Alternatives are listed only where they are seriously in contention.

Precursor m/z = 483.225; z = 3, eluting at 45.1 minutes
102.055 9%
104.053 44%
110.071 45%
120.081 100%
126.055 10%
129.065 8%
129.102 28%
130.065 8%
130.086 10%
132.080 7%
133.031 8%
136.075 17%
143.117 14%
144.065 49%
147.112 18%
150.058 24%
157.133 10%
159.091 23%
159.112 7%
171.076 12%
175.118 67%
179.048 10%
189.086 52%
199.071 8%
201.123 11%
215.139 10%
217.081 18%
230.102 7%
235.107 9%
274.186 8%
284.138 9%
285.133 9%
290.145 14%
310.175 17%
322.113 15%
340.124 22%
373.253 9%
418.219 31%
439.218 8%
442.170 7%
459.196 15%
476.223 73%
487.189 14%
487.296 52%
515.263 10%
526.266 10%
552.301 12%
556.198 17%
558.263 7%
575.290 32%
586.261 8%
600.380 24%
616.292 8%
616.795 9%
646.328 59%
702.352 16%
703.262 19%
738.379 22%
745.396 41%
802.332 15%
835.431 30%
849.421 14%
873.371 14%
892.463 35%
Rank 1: DTSDHFVAVWDR (99%)
Modified residues: none; Elemental formula: C64H90N18O21; Cleavages seen: 9 of 11; Precursor neutral mass: 1446.653 Da; Specificity: one end was not made by the enzyme
Peak identities:
175.118,y1
290.145,y2
476.223,y3
575.290,y4
646.328,y5
745.396,y6
892.463,y7
515.263,y8²⁺
616.292,y10²⁺
217.081,b2
556.198,b5
703.262,b6
802.332,b7
873.371,b8
459.196,y3-NH3
230.102,y3-NH3²⁺
558.263,y4-NH3
199.071,b2-H2O
189.086,a2
285.133,internal-HF
322.113,internal-SDH-H2O
340.124,internal-SDH
487.189,internal-SDHF
110.071,imm(H)
120.081,imm(F)
159.091,imm(W)
616.795,y10²⁺ 13C

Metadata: The origin of the sample is Actinia fragacea. The sample: extract: SDT buffer protein extract, trypsin digest. The protease here was trypsin. Peptides were fragmented with HCD and the spectra were recorded on Q Exactive HF.